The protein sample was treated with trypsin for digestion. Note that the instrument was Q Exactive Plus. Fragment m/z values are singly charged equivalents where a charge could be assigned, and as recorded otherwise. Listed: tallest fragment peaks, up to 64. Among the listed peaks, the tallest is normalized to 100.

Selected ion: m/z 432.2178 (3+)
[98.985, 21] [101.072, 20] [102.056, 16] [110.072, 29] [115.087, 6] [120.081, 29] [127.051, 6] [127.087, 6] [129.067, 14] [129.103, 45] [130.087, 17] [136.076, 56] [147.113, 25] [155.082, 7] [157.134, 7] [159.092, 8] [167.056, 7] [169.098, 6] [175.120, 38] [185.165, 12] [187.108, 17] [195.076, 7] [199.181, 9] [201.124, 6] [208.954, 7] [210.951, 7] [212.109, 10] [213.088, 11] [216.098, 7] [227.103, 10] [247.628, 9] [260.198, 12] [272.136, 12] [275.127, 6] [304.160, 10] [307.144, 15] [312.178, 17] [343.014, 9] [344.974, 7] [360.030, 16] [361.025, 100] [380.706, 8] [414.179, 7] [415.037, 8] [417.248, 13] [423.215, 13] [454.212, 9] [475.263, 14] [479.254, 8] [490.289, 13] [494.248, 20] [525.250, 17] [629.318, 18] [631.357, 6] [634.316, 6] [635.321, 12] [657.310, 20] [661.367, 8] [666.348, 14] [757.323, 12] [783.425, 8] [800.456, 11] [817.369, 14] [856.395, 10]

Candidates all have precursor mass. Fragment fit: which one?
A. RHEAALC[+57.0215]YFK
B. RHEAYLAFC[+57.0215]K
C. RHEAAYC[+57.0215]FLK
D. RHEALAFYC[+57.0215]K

B (RHEAYLAFC[+57.0215]K). Ion types: b and y; matched: 5 for A, 9 for B, 6 for C and 6 for D.

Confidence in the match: 0.99
Assigned peaks: 136.076 imm(Y); 129.103 y1-H2O; 110.072 imm(H); 120.081 imm(F); 147.113 y1; 657.310 b5; 494.248 b4; 629.318 a5; 130.087 y1-NH3; 525.250 y4; 102.056 imm(E); 307.144 y2; 423.215 b3; 212.109 b3++; 454.212 y3; 247.628 b4++